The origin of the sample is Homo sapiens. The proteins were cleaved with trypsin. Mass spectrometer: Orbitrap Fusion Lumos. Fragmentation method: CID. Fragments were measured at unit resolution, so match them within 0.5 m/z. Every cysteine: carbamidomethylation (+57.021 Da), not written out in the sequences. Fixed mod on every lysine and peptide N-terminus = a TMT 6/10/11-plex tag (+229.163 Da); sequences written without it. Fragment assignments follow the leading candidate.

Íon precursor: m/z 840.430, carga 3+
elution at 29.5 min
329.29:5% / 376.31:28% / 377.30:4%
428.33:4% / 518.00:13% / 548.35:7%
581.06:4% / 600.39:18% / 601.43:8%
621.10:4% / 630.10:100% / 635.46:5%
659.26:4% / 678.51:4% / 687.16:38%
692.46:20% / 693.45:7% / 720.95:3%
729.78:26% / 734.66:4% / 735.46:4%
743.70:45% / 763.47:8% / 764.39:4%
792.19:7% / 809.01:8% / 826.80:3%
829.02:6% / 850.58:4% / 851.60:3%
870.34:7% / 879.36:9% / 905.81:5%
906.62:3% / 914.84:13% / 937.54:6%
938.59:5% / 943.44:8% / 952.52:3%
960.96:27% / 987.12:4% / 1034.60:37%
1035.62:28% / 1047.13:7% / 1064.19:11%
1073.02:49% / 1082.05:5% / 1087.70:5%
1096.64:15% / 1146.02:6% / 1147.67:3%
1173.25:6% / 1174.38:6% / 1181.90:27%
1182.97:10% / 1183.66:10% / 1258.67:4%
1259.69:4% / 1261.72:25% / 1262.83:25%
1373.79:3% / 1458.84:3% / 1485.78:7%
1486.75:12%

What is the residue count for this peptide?
Number of residues: 21.

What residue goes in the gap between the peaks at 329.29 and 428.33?
A difference of 99.04 is observed; it matches valine (V), residue mass 99.07.

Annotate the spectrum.
| m/z | ion |
|---|---|
| 376.31 | y1 |
| 548.35 | y3 |
| 635.46 | y4 |
| 692.46 | y5 |
| 763.47 | y6 |
| 850.58 | y7 |
| 937.54 | y8 |
| 1034.60 | y9 |
| 518.00 | y9++ |
| 1147.67 | y10 |
| 1261.72 | y11 |
| 960.96 | y17++ |
| 329.29 | b1 |
| 428.33 | b2 |
| 600.39 | b4 |
| 1258.67 | b10 |
| 630.10 | b10++ |
| 687.16 | b11++ |
| 1485.78 | b12 |
| 743.70 | b12++ |
| 792.19 | b13++ |
| 879.36 | b15++ |
| 914.84 | b16++ |
| 809.01 | y15-H2O++ |
| 377.30 | y1 isotope |
| 601.43 | b4 isotope |
| 693.45 | y5 isotope |
| 764.39 | y6 isotope |
| 851.60 | y7 isotope |
| 1035.62 | y9 isotope |
| 1259.69 | b10 isotope |

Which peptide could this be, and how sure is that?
{"VVGDRENGSDNLPSSAGSGDK": 0.99}

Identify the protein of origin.
Tumor protein D54 (TPD52L2, O43399), residues 178 to 198.